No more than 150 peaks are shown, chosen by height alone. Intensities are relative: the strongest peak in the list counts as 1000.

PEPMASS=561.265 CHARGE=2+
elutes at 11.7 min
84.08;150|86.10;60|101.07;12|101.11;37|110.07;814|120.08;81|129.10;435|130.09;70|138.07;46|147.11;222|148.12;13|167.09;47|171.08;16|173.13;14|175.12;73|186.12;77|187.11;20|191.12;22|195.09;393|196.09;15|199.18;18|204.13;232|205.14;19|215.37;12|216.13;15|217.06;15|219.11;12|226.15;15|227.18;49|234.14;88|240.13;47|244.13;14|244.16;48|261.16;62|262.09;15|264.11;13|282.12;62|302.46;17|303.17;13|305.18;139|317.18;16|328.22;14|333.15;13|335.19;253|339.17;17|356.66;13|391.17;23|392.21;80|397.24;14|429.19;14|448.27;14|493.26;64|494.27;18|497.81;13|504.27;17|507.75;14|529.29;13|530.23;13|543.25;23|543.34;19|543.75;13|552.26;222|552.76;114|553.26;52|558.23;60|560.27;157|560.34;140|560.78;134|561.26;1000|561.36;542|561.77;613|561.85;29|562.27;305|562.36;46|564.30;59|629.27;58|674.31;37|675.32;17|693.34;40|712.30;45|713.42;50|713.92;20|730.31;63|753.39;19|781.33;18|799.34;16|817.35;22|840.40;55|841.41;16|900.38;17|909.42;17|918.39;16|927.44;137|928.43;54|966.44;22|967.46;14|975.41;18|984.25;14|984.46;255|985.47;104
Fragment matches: 147.11 (y1) | 204.13 (y2) | 305.18 (y3) | 392.21 (y4) | 493.26 (y5) | 564.30 (y6) | 693.34 (y7) | 840.40 (y8) | 927.44 (y9) | 984.46 (y10) | 195.09 (b2) | 282.12 (b3) | 429.19 (b4) | 558.23 (b5) | 629.27 (b6) | 730.31 (b7) | 817.35 (b8) | 918.39 (b9) | 975.41 (b10) | 129.10 (y1-H2O) | 130.09 (y1-NH3) | 186.12 (y2-H2O) | 187.11 (y2-NH3) | 909.42 (y9-H2O) | 966.44 (y10-H2O) | 264.11 (b3-H2O) | 712.30 (b7-H2O) | 356.66 (b7-H2O++) | 799.34 (b8-H2O) | 900.38 (b9-H2O) | 167.09 (a2) | 552.26 (precursor-H2O++) | 561.26 (precursor++) | 84.08 (imm K-NH3) | 101.11 (imm K) | 110.07 (imm H) | 120.08 (imm F) | 148.12 (y1 iso1) | 196.09 (b2 iso1) | 205.14 (y2 iso1) | 494.27 (y5 iso1) | 552.76 (precursor-H2O++ iso1) | 553.26 (precursor-H2O++ iso2) | 561.77 (precursor++ iso1) | 562.27 (precursor++ iso2) | 841.41 (y8 iso1) | 928.43 (y9 iso1) | 985.47 (y10 iso1)
Best match: HGSFEATSTGK
Estimated confidence: 99%
Elemental formula: C47H72N14O18
Monoisotopic mass: 1120.5149 Da
Matched intensity: 73%
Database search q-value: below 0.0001
Protein: Transmembrane protein 214-A (A0A7M7G2A7)
Position in protein: 498-508
Protein's organism: Nasonia vitripennis
Observed mass: 1120.515 Da
Residues whose order the peaks leave open: none

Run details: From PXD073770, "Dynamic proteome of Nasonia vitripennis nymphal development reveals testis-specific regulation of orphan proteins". The sample was obtained from Nasonia vitripennis. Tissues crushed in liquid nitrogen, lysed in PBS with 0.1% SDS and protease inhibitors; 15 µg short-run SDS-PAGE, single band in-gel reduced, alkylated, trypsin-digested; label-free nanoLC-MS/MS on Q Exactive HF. Digested with trypsin. Spectrometer: Q Exactive HF.